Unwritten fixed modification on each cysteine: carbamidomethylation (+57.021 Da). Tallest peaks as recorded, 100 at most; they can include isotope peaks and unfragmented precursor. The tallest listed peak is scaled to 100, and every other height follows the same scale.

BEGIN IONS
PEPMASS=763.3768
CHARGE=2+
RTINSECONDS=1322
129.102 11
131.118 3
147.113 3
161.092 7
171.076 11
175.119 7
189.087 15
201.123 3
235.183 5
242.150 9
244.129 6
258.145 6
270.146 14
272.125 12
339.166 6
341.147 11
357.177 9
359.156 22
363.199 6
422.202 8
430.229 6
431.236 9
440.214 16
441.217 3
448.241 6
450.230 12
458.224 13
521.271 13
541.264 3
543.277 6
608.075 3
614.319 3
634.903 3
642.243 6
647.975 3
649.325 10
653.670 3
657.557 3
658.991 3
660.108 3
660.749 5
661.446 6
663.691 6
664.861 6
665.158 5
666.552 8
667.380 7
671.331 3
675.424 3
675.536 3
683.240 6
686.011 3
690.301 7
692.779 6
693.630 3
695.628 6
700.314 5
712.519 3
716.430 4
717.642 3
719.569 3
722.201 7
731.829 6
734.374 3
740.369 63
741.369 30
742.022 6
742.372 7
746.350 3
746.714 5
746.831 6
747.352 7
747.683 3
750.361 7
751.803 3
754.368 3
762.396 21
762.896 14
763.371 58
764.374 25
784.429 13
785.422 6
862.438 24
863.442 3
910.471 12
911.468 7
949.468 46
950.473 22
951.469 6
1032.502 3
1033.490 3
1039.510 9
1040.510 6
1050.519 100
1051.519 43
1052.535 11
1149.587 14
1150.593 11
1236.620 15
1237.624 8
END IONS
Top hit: TSTSVTSVNQASTSR - confident, 99%
Molecular formula: C59H104N20O27
Intensity explained: 42%
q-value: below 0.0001
Observed mass: 1524.739 Da
Ions assigned: 1050.519 y10, 949.468 y9, 1051.519 y10 iso1, 862.438 y8, 950.473 y9 iso1, 359.156 b4-H2O, 1236.620 y12, 189.087 b2, 1149.587 y11, 458.224 b5-H2O, 521.271 y5, 450.230 y4, 272.125 b3-H2O, 1150.593 y11 iso1, 171.076 b2-H2O, 649.325 y6, 1237.624 y12 iso1, 161.092 a2, 175.119 y1, 363.199 y3, 951.469 y9 iso2, 201.123 VT internal, 1032.502 y10-H2O, 863.442 y8 iso1, 746.350 y7-NH3, 1033.490 y10-NH3, 754.368 prec-H2O(2+)

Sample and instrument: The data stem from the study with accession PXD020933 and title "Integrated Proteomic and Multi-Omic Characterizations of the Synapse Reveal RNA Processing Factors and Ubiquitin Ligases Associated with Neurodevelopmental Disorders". The study's record names Homo sapiens and Mus musculus. Conditions of this sample: strain: hiPSC-derived induced neurons; material: induced neurons; time: 3 weeks; extract: postsynaptic density fraction. Protease: trypsin. Mass spectrometer Q Exactive, fragmentation HCD.